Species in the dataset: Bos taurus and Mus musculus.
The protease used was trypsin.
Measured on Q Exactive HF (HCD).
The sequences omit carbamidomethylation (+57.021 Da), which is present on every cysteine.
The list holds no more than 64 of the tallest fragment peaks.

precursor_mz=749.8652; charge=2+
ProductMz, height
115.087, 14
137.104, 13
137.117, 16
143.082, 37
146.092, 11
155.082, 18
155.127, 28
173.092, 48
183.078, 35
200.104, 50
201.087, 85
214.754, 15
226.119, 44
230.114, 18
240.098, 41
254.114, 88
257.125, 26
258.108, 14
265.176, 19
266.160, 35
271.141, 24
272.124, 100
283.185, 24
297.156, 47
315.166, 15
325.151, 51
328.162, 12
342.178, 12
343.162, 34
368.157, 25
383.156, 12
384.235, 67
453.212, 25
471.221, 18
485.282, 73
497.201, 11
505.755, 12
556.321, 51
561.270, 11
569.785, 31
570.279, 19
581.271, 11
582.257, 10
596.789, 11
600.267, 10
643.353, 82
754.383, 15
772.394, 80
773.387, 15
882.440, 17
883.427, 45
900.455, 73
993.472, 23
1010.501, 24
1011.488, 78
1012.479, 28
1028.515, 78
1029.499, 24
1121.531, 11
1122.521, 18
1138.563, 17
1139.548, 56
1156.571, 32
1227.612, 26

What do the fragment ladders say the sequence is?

Precursor m/z = 749.8652, charge = 2+, neutral mass = 1497.716 Da.

y ladder from the C-terminus, baseline water + proton = 19.018:
y1 155.127: +136.109 = K(+8.01)
y2 283.185: +128.058 = Q
y3 384.235: +101.050 = T
y4 485.282: +101.047 = T
y5 556.321: +71.039 = A
y6 643.353: +87.032 = S
y7 772.394: +129.041 = E
y8 900.455: +128.061 = Q
y9 1028.515: +128.060 = Q
y10 1156.571: +128.056 = Q
y11 1227.612: +71.041 = A
Between the last y ion and the whole peptide (MH+): 271.11 = perhaps D + R (order unknown)

Starting from a proton (1.007), the b series reads from the N-terminus:
b2 201.087: +200.080 = perhaps A + E (order unknown)
b3 272.124: +71.037 = A
b4 343.162: +71.038 = A
b5 471.221: +128.059 = Q

So far the sequence reads [200.080 Da]AAQQQESATTQK[+8.0142], with masses in place of the unread parts.

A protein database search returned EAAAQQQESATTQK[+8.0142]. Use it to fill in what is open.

200.080: EA, 200.080 by calculation
The peptide's calculated mass is 1497.715 Da.

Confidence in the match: 99%
Assignments: 115.087 int(AA-CO), 137.117 y1-H2O+, 143.082 int(AA), 155.127 y1+, 173.092 a2+, 183.078 b2-H2O+, 200.104 int(AQ), 201.087 b2+, 230.114 int(TQ), 240.098 int(QE-H2O), 254.114 b3-H2O+, 257.125 int(QQ), 258.108 int(QE), 265.176 y2-H2O+, 266.160 y2-NH3+, 271.141 int(AAQ), 272.124 b3+, 283.185 y2+, 315.166 a4+, 325.151 b4-H2O+, 328.162 int(AQQ), 342.178 int(AAAQ), 343.162 b4+, 384.235 y3+, 453.212 b5-H2O+, 471.221 b5+, 485.282 y4+, 505.755 y9-H2O++, 556.321 y5+, 569.785 y10-H2O++, 570.279 y10-NH3++, 581.271 b6-H2O+, 582.257 b6-NH3+, 643.353 y6+, 754.383 y7-H2O+, 772.394 y7+, 882.440 y8-H2O+, 883.427 y8-NH3+, 900.455 y8+, 1010.501 y9-H2O+, 1011.488 y9-NH3+, 1028.515 y9+, 1138.563 y10-H2O+, 1139.548 y10-NH3+, 1156.571 y10+, 1227.612 y11+